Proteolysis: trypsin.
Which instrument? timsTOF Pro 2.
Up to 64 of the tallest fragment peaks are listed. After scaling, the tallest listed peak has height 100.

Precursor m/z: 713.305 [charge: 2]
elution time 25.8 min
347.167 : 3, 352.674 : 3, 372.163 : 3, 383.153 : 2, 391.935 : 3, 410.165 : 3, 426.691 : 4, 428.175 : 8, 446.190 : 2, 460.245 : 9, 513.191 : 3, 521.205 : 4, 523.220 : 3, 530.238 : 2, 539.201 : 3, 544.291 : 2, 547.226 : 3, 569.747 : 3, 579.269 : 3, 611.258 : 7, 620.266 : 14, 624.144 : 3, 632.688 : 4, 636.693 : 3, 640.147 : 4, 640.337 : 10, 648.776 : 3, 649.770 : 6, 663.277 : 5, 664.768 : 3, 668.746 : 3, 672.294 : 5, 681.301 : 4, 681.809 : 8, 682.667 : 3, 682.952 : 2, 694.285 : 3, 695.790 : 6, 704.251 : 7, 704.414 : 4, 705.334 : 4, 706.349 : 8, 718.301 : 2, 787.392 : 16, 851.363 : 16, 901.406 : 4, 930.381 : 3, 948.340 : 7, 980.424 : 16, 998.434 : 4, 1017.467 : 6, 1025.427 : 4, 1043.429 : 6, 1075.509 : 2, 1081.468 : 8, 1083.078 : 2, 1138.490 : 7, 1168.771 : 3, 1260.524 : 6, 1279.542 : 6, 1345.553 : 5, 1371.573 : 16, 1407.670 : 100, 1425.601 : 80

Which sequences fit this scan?
EGTGTEM[+15.9949]PM[+15.9949]IGDR
Chance of being right: 0.99

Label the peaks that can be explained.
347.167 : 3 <y3+>, 352.674 : 3 <y6++>, 372.163 : 3 <unassigned>, 383.153 : 2 <unassigned>, 391.935 : 3 <unassigned>, 410.165 : 3 <unassigned>, 426.691 : 4 <unassigned>, 428.175 : 8 <b5-H2O+>, 446.190 : 2 <b5+>, 460.245 : 9 <y4+>, 513.191 : 3 <unassigned>, 521.205 : 4 <unassigned>, 523.220 : 3 <unassigned>, 530.238 : 2 <unassigned>, 539.201 : 3 <unassigned>, 544.291 : 2 <unassigned>, 547.226 : 3 <unassigned>, 569.747 : 3 <y10++>, 579.269 : 3 <unassigned>, 611.258 : 7 <y11-H2O++>, 620.266 : 14 <y11++>, 624.144 : 3 <unassigned>, 632.688 : 4 <unassigned>, 636.693 : 3 <unassigned>, 640.147 : 4 <unassigned>, 640.337 : 10 <y6-CH4SO+>, 648.776 : 3 <y12++>, 649.770 : 6 <unassigned>, 663.277 : 5 <unassigned>, 664.768 : 3 <unassigned>, 668.746 : 3 <unassigned>, 672.294 : 5 <unassigned>, 681.301 : 4 <prec-CH4SO++>, 681.809 : 8 <unassigned>, 682.667 : 3 <unassigned>, 682.952 : 2 <unassigned>, 694.285 : 3 <unassigned>, 695.790 : 6 <unassigned>, 704.251 : 7 <b7-H2O+>, 704.414 : 4 <unassigned>, 705.334 : 4 <unassigned>, 706.349 : 8 <unassigned>, 718.301 : 2 <unassigned>, 787.392 : 16 <unassigned>, 851.363 : 16 <y7+>, 901.406 : 4 <unassigned>, 930.381 : 3 <unassigned>, 948.340 : 7 <b9-H2O+>, 980.424 : 16 <y8+>, 998.434 : 4 <unassigned>, 1017.467 : 6 <y9-CH4SO+>, 1025.427 : 4 <unassigned>, 1043.429 : 6 <unassigned>, 1075.509 : 2 <unassigned>, 1081.468 : 8 <y9+>, 1083.078 : 2 <unassigned>, 1138.490 : 7 <y10+>, 1168.771 : 3 <unassigned>, 1260.524 : 6 <unassigned>, 1279.542 : 6 <y12-NH3+>, 1345.553 : 5 <unassigned>, 1371.573 : 16 <unassigned>, 1407.670 : 100 <unassigned>, 1425.601 : 80 <prec+>